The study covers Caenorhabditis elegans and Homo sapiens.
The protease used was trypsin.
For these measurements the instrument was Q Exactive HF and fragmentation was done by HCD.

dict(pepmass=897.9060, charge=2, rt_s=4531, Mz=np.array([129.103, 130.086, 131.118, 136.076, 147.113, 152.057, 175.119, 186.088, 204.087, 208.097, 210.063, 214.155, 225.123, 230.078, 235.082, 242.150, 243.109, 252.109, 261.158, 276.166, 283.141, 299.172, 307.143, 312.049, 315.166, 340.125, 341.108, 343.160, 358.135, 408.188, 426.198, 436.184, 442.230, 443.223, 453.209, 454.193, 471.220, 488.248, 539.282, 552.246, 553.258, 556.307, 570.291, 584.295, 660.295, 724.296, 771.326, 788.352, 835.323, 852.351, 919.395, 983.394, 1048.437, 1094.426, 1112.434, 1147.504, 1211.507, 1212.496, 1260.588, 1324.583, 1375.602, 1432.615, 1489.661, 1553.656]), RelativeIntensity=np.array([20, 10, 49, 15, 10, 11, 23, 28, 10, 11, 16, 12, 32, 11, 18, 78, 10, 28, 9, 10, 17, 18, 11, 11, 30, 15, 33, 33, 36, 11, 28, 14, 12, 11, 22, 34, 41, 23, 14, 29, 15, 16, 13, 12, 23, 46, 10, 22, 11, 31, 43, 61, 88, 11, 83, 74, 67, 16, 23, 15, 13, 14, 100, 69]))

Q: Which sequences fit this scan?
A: IQGGDIVEMQGDEM[Oxidation]TR
How sure: 99%

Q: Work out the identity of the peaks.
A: y1 175.119, int. QG 186.088, a2 214.155, b2-NH3 225.123, int. GGD 230.078, b2 242.150, int. QGG 243.109, y2 276.166, b3 299.172, int. GGDI 343.160, int. QGGD 358.135, a5 443.223, b5-H2O 453.209, b5-NH3 454.193, b5 471.220, y4-CH4SO 488.248, y4 552.246, y6-CH4SO 660.295, y6 724.296, y7-CH4SO 788.352, y7-NH3 835.323, y7 852.351, y8-CH4SO 919.395, y8 983.394, y9-CH4SO 1048.437, y9-H2O 1094.426, y9 1112.434, y10-CH4SO 1147.504, y10 1211.507, y11-CH4SO 1260.588, y11 1324.583, y14-CH4SO 1489.661, y14 1553.656

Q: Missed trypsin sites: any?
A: Zero missed sites.